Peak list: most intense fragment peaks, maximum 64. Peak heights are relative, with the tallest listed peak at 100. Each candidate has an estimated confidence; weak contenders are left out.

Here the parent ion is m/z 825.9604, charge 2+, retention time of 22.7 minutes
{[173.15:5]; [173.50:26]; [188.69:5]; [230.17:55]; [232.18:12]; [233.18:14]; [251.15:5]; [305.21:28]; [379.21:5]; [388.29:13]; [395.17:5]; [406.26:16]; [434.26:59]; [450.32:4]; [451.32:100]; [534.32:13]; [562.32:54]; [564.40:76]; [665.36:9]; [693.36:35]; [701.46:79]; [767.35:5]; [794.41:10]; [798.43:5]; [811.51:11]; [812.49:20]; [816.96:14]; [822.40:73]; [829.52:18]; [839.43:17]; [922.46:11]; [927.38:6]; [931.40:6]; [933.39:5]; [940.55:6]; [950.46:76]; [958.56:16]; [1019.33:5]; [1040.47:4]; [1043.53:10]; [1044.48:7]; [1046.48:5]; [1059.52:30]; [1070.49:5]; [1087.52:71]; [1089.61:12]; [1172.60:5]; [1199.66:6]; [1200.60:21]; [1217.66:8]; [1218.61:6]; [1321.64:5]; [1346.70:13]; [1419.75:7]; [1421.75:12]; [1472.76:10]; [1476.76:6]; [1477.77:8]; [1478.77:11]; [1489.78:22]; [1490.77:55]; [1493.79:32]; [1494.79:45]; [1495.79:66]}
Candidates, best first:
#1 (tmtpro)-EQMEQHLK(tmtpro) (0.99)
Mods: a TMTpro tag on the N-terminus and a TMTpro tag on K8
Monoisotopic mass: 1649.9056 Da
Mass error: +0.4 ppm
Share of listed intensity explained: 64%
Bond coverage: 7 of 7
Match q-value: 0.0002
Order not fixed by the main ion series: none
Assignments:
251.15,int. HL
305.21,intact tag
379.21,int. QHL
395.17,int. EQH
406.26,a1
434.26,b1
451.32,y1
534.32,a2
562.32,b2
564.40,y2
665.36,a3
693.36,b3
701.46,y3
794.41,a4
811.51,y4-H2O
812.49,y4-NH3
816.96,prec-H2O²⁺
822.40,b4
829.52,y4
922.46,a5
940.55,y5-H2O
950.46,b5
958.56,y5
1059.52,a6
1070.49,b6-NH3
1087.52,b6
1089.61,y6
1172.60,a7
1199.66,y7-H2O
1200.60,b7
1217.66,y7

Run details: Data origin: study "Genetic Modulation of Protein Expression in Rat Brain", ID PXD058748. Taxon: Rattus norvegicus. Recorded for this sample: material: whole brain. For digestion, trypsin was used. For these measurements the instrument was Orbitrap Fusion and fragmentation was done by HCD.